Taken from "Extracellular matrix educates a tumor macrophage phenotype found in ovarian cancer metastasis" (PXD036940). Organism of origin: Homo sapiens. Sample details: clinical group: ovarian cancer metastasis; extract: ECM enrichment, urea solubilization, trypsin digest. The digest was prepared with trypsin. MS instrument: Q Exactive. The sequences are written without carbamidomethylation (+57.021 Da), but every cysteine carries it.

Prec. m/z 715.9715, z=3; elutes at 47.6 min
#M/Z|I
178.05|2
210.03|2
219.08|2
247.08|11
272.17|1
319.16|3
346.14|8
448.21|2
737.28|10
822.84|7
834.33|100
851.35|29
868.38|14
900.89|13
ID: MDVVGTGQCHNIPCEEGDK
ID confidence: 0.90
Chemical formula: C85H136N26O33S3
Intensity explained: 90%
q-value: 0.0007
Protein's organism: Homo sapiens
Neutral mass: 2144.893 Da
Residues the ladder does not order: M1-D2, T6-I12, C14-E15, G17-K19
Peak assignments: 219.08 is a2, 247.08 is b2, 319.16 is y3, 346.14 is b3, 448.21 is y4, 737.28 is y6, 822.84 is y14++, 834.33 is y7, 851.35 is y15++, 900.89 is y16++